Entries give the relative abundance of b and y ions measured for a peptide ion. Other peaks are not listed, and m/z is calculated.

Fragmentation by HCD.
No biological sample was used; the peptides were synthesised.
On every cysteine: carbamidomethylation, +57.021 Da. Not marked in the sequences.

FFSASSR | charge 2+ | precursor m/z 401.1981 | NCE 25
175.119[1] y1+, 262.151[1] y2+, 295.144[12] b2+, 327.664[2] y6++,
349.183[5] y3+, 382.176[2] b3+, 420.220[9] y4+, 507.252[100] y5+,
654.321[20] y6+

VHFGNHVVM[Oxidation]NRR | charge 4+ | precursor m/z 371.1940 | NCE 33
166.114[2] y2++, 175.119[56] y1+, 223.135[9] y3++, 237.135[100] b2+,
296.653[4] y4++, 309.836[33] y7+++, 331.220[2] y2+, 346.187[61] y5++,
347.851[5] y8+++, 366.858[15] y9+++, 384.203[15] b3+, 395.721[62] y6++,
415.880[23] y10+++, 441.224[4] b4+, 445.263[5] y3+, 445.735[1] b8++,
461.567[7] y11+++, 464.251[14] y7++, 521.272[7] y8++, 549.783[24] y9++,
555.267[20] b5+, 623.317[10] y10++, 654.325[2] b11++, 691.367[2] y5+,
692.326[6] b6+

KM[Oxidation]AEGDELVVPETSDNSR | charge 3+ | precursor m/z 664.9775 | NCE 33
175.119[27] y1+, 262.151[3] y2+, 276.138[1] b2+, 376.194[15] y3+,
389.158[4] b7++, 445.700[4] b8++, 453.202[52] y8++, 476.217[2] b4+,
491.221[3] y4+, 495.234[1] b9++, 502.736[4] y9++, 544.768[1] b10++,
578.253[10] y5+, 648.266[5] b6+, 679.301[34] y6+, 777.308[28] b7+,
808.343[17] y7+, 866.391[3] b16++, 890.392[40] b8+, 905.396[100] y8+,
989.461[23] b9+, 1004.464[9] y9+, 1088.529[4] b10+, 1103.533[2] y10+

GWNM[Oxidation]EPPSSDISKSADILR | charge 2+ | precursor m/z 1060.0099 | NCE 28
175.119[6] y1+, 288.203[4] y2+, 358.151[5] b3+, 401.287[15] y3+,
505.186[6] b4+, 634.229[19] b5+, 674.383[15] y6+, 731.282[3] b6+,
743.399[100] y14++, 881.438[18] y16++, 889.510[10] y8+, 938.459[30] y17++,
1002.594[6] y9+, 1204.653[5] y11+, 1388.738[9] y13+, 1485.791[59] y14+

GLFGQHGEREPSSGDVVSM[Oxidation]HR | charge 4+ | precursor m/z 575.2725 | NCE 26
156.593[1] y2++, 171.113[9] b2+, 175.119[6] y1+, 273.626[10] y4++,
312.178[3] y2+, 318.181[3] b3+, 323.160[14] y5++, 372.695[13] y6++,
430.208[1] y7++, 459.213[6] y3+, 491.569[1] y13+++, 518.903[2] b15+++,
546.245[58] y4+, 553.590[5] y15+++, 556.268[5] b10++, 594.277[3] y11++,
599.276[18] y16+++, 604.794[1] b11++, 613.959[1] b18+++, 640.320[3] b6+,
641.962[3] y17+++, 645.314[21] y5+, 648.310[1] b12++, 660.970[49] y18+++,
691.826[1] b13++, 708.657[1] b20+++, 709.992[92] y19+++, 720.337[3] b14++,
736.849[1] y13++, 744.382[3] y6+, 777.850[100] b15++, 826.384[1] b8+,
827.384[58] b16++, 829.881[6] y15++, 876.919[7] b17++, 898.411[4] y16++,
920.435[1] b18++, 1003.463[1] y9+, 1111.528[1] b10+

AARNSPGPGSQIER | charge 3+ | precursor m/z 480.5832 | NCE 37
143.081[2] b2+, 175.119[29] y1+, 250.632[4] b5++, 299.159[2] b6++,
299.183[7] b3+, 304.162[11] y2+, 316.672[1] y5++, 327.670[6] b7++,
376.196[3] b8++, 393.709[30] y7++, 404.707[4] b9++, 413.226[10] b4+,
417.246[22] y3+, 422.220[1] y8++, 448.223[1] b10++, 470.746[2] y9++,
500.258[51] b5+, 512.252[6] b11++, 514.262[1] y10++, 545.304[15] y4+,
597.310[3] b6+, 632.336[38] y5+, 649.334[3] y12++, 654.332[100] b7+,
684.853[3] y13++, 689.358[88] y6+, 751.385[1] b8+, 786.410[35] y7+,
808.406[5] b9+, 843.432[26] y8+, 895.438[1] b10+, 940.485[2] y9+,
1023.497[1] b11+

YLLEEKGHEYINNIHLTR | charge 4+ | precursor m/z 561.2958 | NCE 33
175.119[14] y1+, 263.658[20] y4++, 276.167[14] y2+, 277.155[41] b2+,
320.200[8] y5++, 389.251[25] y3+, 434.243[9] y7++, 490.785[6] y8++,
497.249[3] b12+++, 526.310[77] y4+, 532.286[12] y13+++, 550.275[9] b9++,
572.317[11] y9++, 575.301[27] y14+++, 618.315[24] y15+++, 618.644[20] b15+++,
636.838[5] y10++, 639.394[19] y5+, 656.010[94] y16+++, 656.339[100] b16+++,
693.704[19] y17+++, 705.368[14] y11++, 733.879[22] y12++, 753.437[19] y6+,
776.419[9] b6+, 797.926[15] y13++, 862.447[16] y14++, 867.480[37] y7+,
926.969[15] y15++, 927.463[8] b15++, 980.564[9] y8+, 1099.542[5] b9+,
1143.627[10] y9+, 1262.605[4] b10+, 1272.670[4] y10+

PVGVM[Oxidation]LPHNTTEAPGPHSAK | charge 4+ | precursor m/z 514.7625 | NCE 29
147.113[11] y1+, 197.128[31] b2+, 218.150[2] y2+, 254.150[6] b3+,
270.150[8] y5++, 305.182[6] y3+, 347.188[100] y7++, 353.218[5] b4+,
382.706[17] y8++, 424.228[4] b8++, 442.241[5] y4+, 481.250[6] b9++,
481.904[3] y14+++, 497.751[2] y10++, 500.254[7] b5+, 531.774[9] b10++,
539.294[12] y5+, 568.611[7] y16+++, 582.298[11] b11++, 596.315[25] y6+,
601.633[4] y17+++, 605.297[6] y12++, 613.338[4] b6+, 620.640[35] y18+++,
637.312[6] b19+++, 646.819[51] b12++, 653.663[12] y19+++, 673.826[8] y13++,
682.337[26] b13++, 693.368[75] y7+, 722.352[21] y14++, 759.375[3] b15++,
764.405[10] y8+, 778.894[11] y15++, 852.412[17] y16++, 893.448[4] y9+,
930.457[5] y18++

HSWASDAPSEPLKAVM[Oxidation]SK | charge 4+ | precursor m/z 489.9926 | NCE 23
147.113[4] y1+, 225.098[2] b2+, 241.611[2] b4++, 285.127[1] b5++,
342.640[2] b6++, 378.159[2] b7++, 401.553[31] y11+++, 411.178[1] b3+,
425.232[6] y12+++, 445.262[4] y8++, 482.215[11] b4+, 553.300[12] y10++,
569.247[2] b5+, 601.826[100] y11++, 637.345[12] y12++, 684.274[36] b6+,
694.858[14] y13++, 738.374[2] y14++, 755.311[6] b7+, 889.518[4] y8+

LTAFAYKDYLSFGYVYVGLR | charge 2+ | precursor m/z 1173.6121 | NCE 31
175.119[27] y1+, 215.139[12] b2+, 286.176[15] b3+, 288.203[3] y2+,
345.224[29] y3+, 433.245[15] b4+, 444.293[12] y4+, 504.282[27] b5+,
607.356[25] y5+, 667.345[17] b6+, 706.425[17] y6+, 795.440[7] b7+,
840.443[22] y14++, 869.488[12] y7+, 910.467[35] b8+, 921.975[16] y15++,
926.509[50] y8+, 957.493[4] y16++, 1031.028[11] y17++, 1066.546[8] y18++,
1073.578[56] y9+, 1117.070[3] y19++, 1160.610[100] y10+, 1186.614[13] b10+,
1273.694[58] y11+, 1436.757[50] y12+, 1551.784[59] y13+, 1679.879[18] y14+